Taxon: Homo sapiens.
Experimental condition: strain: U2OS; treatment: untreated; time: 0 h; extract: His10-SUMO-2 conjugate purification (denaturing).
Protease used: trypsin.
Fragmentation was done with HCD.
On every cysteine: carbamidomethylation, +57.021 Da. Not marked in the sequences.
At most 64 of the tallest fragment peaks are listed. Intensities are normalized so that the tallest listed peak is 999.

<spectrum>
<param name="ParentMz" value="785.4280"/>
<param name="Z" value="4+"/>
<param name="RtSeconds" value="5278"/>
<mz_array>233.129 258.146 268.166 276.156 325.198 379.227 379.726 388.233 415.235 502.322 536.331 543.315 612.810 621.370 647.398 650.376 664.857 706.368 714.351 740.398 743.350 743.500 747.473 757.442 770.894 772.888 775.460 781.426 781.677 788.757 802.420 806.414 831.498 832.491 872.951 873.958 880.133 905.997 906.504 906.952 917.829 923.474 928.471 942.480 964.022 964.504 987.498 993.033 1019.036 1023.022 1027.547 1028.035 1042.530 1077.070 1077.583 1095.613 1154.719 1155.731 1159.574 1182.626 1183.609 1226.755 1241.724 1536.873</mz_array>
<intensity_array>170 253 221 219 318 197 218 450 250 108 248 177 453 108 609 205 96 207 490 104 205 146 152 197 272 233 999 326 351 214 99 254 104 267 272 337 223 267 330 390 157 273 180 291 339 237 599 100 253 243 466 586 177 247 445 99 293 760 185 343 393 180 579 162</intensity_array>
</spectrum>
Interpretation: APRPPKQPNVQDFQFFPPRLFELLEK
Confidence in the match: fairly confident
Mods: none
Precursor error: +0.5 ppm
Matched intensity: 37%
Bonds covered: 10 of 25
Neutral mass: 3137.683 Da
Order not fixed by the main ion series: A1-R3, P4-K6, P8-N9, Q11-D12, F13-Q14, P17-E22, E25-K26
Peak assignments: {"y_2-H2O": 258.146, "y_2": 276.156, "b_3": 325.198, "b_7-H2O++": 379.227, "b_7-NH3++": 379.726, "b_7++": 388.233, "y_4": 502.322, "b_10++": 543.315, "y_10++": 621.370, "b_6": 647.398, "b_12++": 664.857, "b_7-H2O": 757.442, "b_7": 775.460, "y_19+++": 788.757, "b_14++": 802.420, "y_14++": 905.997, "y_14++ iso1": 906.504, "y_16-NH3++": 1019.036, "y_16++": 1027.547, "y_17++": 1077.070, "y_19++": 1182.626, "y_10": 1241.724}